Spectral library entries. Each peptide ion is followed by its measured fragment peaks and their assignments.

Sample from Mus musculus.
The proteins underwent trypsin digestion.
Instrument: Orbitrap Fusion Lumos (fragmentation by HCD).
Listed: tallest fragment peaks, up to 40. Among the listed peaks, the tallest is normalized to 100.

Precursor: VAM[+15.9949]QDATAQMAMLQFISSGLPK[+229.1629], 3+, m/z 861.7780
120.081, 9% imm(F)
136.076, 8%
178.198, 7%
178.204, 24%
203.085, 3% internal MA
227.103, 5%
230.170, 19% intact tag
231.113, 3%
233.165, 3%
242.150, 8% internal LQ
318.148, 4% b3
373.191, 4% internal MLQ
376.276, 26% y1
393.677, 3%
462.166, 4% internal AM[+15.9949]QD
466.711, 5%
473.329, 100% y2
475.345, 7%
532.232, 8%
567.750, 5%
586.413, 7% y3
604.387, 3%
632.270, 3% b6
643.434, 14% y4
705.434, 6%
709.320, 3%
715.309, 3% b7-H2O
730.466, 11% y5
733.319, 3% b7
758.442, 3%
776.473, 3%
786.346, 4% b8-H2O
804.358, 5% b8
817.498, 24% y6
930.582, 7% y7
932.414, 17% b9
1063.454, 5% b10
1077.650, 5% y8
1134.491, 8% b11
1265.531, 4% b12
Estimated confidence: 99%